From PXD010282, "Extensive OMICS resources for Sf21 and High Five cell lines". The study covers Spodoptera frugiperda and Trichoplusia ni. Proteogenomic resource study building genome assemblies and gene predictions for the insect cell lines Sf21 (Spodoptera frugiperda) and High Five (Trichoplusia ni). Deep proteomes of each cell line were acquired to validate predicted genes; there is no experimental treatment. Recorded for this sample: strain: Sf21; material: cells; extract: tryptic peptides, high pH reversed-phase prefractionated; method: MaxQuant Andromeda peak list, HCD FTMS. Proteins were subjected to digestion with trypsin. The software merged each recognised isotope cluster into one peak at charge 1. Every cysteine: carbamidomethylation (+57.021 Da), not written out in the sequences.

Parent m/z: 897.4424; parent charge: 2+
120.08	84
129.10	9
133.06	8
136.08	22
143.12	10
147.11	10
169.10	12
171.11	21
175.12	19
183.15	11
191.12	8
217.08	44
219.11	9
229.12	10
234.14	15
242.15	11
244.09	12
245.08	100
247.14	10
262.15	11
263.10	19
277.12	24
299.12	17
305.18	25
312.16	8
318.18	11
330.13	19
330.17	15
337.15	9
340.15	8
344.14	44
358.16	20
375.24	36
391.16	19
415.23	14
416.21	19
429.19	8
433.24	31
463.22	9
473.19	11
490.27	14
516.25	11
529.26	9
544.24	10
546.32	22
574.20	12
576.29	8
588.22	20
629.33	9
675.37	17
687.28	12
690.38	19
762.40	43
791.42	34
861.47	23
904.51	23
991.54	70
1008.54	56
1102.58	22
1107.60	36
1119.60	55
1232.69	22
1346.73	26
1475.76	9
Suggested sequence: DEIDDVVFVSEIQASK (confident, 99%)
Modified residues: none; Molecular formula: C78H124N18O30; Precursor mass error: -1.6 ppm; Backbone bonds with an ion: 14 of 15; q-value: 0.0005; Neutral mass: 1792.870 Da; Order taken from the database: D1-E2
Annotated peaks: 245.08 is b2, 120.08 is imm. F, 1008.54 is y9, 217.08 is a2, 344.14 is int. IDD, 762.40 is y7, 1107.60 is y10, 433.24 is y4, 305.18 is y3, 861.47 is y8, 546.32 is y5, 358.16 is b3, 588.22 is b5, 330.13 is int. DDV, 416.21 is y4-NH3, 675.37 is y6, 234.14 is y2, 330.17 is a3, 415.23 is y4-H2O, 687.28 is b6, 473.19 is b4, 242.15 is int. IQ, 147.11 is y1, 229.12 is int. ID, 247.14 is int. VF, 463.22 is int. FVSE, 129.10 is y1-H2O, 340.15 is b3-H2O